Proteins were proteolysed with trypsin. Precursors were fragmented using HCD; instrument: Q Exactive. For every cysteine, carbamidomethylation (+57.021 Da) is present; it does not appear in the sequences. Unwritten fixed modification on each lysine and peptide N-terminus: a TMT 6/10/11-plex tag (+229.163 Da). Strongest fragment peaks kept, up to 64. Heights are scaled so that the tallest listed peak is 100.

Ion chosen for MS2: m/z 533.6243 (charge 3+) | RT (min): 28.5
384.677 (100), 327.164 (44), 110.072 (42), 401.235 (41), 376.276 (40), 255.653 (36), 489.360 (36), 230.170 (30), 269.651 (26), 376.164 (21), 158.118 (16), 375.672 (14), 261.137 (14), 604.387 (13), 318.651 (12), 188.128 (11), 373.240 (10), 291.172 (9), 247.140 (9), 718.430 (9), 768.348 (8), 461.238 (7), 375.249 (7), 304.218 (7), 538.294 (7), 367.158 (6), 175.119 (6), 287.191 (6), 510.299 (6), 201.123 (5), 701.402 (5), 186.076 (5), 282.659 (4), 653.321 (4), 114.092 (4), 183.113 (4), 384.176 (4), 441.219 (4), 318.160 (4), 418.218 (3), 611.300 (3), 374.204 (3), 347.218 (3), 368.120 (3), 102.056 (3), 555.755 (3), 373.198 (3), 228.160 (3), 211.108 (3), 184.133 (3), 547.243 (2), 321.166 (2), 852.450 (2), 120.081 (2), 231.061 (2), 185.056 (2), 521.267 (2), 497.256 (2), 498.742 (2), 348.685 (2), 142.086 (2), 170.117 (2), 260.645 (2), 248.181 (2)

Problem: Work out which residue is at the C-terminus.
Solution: Lysine (K)

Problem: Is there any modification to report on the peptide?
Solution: Yes, specifically deamidation on N4.

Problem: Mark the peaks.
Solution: 376.276 (y(1) +K), 489.360 (y(2) +L), 604.387 (y(3) +D), 718.430 (y(4) +N), 287.191 (b(1) +G), 401.235 (b(2) +N), 538.294 (b(3) +H), 269.651 (b(3)(2+)), 653.321 (b(4) +N[Deamidated]), 327.164 (b(4)(2+)), 768.348 (b(5) +D), 384.677 (b(5)(2+)), 441.219 (b(6)(2+) +L), 555.755 (b(8)(2+) +ND), 701.402 (y(4)-NH3), 521.267 (b(3)-NH3), 260.645 (b(3)-H2O(2+)), 261.137 (b(3)-NH3(2+)), 318.160 (b(4)-H2O(2+)), 318.651 (b(4)-NH3(2+)), 375.672 (b(5)-H2O(2+)), 376.164 (b(5)-NH3(2+)), 547.243 (b(8)-NH3(2+)), 373.240 (a(2)), 510.299 (a(3)), 231.061 (internal N[Deamidated]D), 368.120 (internal HN[Deamidated]D), 110.072 (immonium H), 230.170 (whole tag)

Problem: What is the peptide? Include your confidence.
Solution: GNHN[Deamidated]DLNDLK, firm, 99%